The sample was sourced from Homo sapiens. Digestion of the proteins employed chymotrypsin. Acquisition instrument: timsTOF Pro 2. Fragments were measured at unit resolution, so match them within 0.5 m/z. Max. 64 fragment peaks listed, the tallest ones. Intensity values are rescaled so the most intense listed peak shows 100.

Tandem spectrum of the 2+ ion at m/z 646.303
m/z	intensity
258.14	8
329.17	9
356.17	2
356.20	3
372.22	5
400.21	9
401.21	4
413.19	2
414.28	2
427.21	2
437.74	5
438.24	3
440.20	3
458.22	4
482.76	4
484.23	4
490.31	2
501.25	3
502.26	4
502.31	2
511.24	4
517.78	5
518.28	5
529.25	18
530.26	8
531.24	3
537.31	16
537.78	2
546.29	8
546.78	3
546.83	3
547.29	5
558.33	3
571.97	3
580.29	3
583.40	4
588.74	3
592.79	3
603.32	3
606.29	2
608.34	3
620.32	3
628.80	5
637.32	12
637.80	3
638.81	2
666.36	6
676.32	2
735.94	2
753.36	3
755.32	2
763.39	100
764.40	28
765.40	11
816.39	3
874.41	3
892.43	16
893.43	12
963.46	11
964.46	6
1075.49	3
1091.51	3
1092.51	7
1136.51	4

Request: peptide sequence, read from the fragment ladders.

From precursor m/z 646.303 and charge 2+, the neutral mass comes to 1290.591 Da.

The y ladder begins at 19.018 (water plus a proton) and is read from the C-terminus:
y 440.20: +421.18 = an unassigned stretch
y 537.31: +97.11 = P
y 666.36: +129.05 = E
y 763.39: +97.03 = P
y 892.43: +129.04 = E
y 963.46: +71.03 = A
y 1091.51: +128.05 = a gap that may be K/Q, or A + G (this step gives no order)
Spacing between the final y ion and MH+: 200.09 = a gap that may be A + E, or L/I + S, or T + V (this step gives no order)

From a start of one proton (1.007), the b ions read from the N-terminal end:
b 258.14: +257.13 = a gap that may be A + W, or C(+57.02) + P, or E + K/Q, or R + T (this step gives no order)
b 329.17: +71.03 = A
b 400.21: +71.04 = A
b 529.25: +129.04 = E
b 755.32: +226.07 = a gap that may be E + P, or L/I + L/I (this step gives no order)
b 1136.51: +381.19 = an unassigned stretch
Gap from the last b ion to MH+ - H2O: 137.08 = H

Across the two ladders, b 258.14 to the complement of y 1091.51: 57.04 = G
Across the two ladders, b 1136.51 to the complement of y 440.20: 284.10 = a gap that may be F + H, or H + M(+15.99), or K/Q + R (this step gives no order)

Reading, N- to C-terminus: [gap 200.09]GAAEPEP[gap 284.10]H (unresolved stretches are given as masses).

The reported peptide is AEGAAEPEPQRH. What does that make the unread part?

AE weighs 200.080, for the gap of 200.09.
QR weighs 284.160, for the gap of 284.10.
Total: 1290.595 Da calculated, 1290.591 Da from the precursor.

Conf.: 99%
Explained peaks:
| m/z | ion |
|---|---|
| 258.14 | b3 |
| 329.17 | b4 |
| 372.22 | a5 |
| 400.21 | b5 |
| 440.20 | y3 |
| 501.25 | a6 |
| 511.24 | b6-18 |
| 517.78 | y9^2 |
| 529.25 | b6 |
| 530.26 | b6+i |
| 537.31 | y4 |
| 546.29 | y10^2 |
| 608.34 | b7-18 |
| 637.32 | p-18^2 |
| 666.36 | y5 |
| 755.32 | b8 |
| 763.39 | y6 |
| 764.40 | y6+i |
| 874.41 | y7-18 |
| 892.43 | y7 |
| 963.46 | y8 |
| 964.46 | y8+i |
| 1091.51 | y10 |
| 1136.51 | b11 |